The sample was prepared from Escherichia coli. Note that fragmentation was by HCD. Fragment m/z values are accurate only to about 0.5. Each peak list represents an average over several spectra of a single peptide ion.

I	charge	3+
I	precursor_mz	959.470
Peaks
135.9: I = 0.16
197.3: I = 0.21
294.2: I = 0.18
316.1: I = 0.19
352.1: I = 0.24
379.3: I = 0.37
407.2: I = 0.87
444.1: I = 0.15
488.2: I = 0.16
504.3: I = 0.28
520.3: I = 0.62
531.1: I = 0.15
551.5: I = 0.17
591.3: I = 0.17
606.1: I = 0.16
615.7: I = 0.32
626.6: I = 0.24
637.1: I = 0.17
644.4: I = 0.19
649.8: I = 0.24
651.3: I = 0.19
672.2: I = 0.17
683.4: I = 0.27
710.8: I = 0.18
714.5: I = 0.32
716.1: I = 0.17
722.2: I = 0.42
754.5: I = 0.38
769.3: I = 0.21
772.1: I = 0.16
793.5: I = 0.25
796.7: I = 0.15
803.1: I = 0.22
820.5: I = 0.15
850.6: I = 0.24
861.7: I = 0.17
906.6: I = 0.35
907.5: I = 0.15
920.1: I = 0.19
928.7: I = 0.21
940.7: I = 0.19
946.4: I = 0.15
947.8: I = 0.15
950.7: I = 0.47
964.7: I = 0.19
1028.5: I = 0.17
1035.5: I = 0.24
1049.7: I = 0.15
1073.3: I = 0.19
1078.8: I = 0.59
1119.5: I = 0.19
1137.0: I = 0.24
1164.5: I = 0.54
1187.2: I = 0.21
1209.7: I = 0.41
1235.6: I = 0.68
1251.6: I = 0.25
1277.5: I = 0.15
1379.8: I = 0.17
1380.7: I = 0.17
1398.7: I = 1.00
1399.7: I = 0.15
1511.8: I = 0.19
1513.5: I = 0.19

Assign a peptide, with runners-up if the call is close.
VAM[Oxidation]ADFAAGSQDAFVGLMNSYVNALGLK
Conf.: almost certain
Other possibilities: none found

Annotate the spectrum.
b5 (504.3), y6 (615.7), b13²⁺ (626.6), b6 (651.3), y7 (714.5), b7 (722.2), b8 (793.5), b9 (850.6), y17²⁺ (906.6), y9 (964.7), b21-H2O²⁺ (1073.3), y10 (1078.8), y23²⁺ (1187.2), y11 (1209.7), b13 (1251.6), y13 (1379.8), y13 M+1 (1380.7), b14 (1398.7), b14 M+1 (1399.7)

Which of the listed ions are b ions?
b5, b6, b7, b8, b9, b13 and b14.

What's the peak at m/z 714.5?
m/z 714.5 corresponds to y7, i.e. the last 7 residues (VNALGLK), charge 1+.

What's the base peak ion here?
m/z 1398.7 corresponds to b14, i.e. the first 14 residues (VAMADFAAGSQDAF), charge 1+.